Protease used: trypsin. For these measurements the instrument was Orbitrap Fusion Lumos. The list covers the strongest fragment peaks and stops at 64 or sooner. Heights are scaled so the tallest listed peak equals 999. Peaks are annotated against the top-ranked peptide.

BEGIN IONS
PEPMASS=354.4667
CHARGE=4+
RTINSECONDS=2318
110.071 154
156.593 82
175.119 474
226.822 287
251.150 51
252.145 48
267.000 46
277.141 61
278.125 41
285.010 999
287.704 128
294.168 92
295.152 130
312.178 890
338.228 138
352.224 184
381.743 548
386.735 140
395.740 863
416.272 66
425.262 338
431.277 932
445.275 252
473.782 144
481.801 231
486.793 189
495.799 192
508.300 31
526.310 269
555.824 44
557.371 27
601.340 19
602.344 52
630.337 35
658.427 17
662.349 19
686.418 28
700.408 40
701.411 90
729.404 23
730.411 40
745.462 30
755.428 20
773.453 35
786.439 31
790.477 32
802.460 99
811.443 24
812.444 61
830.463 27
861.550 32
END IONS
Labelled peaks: y1 = 175.119, y2 = 312.178, y2^2+ = 156.593, y3 = 425.262, y4 = 526.310, b2^2+ = 287.704, b3^2+ = 352.224, b4 = 790.477, b4^2+ = 395.740, b5^2+ = 445.275, b6^2+ = 495.799, y2-H2O = 294.168, y2-NH3 = 295.152, y4-H2O = 508.300, b2-NH3 = 557.371, b3-NH3 = 686.418, b4-NH3 = 773.453, b4-H2O^2+ = 386.735, b6-H2O^2+ = 486.793, internal-IH = 251.150, immonium H = 110.071
Assignment: [+304.2071]-IRESVTIHR
Posterior probability: 99%
Precursor error: +0.0 ppm
Share of listed intensity explained: 52%
Backbone bonds with an ion: 7 of 8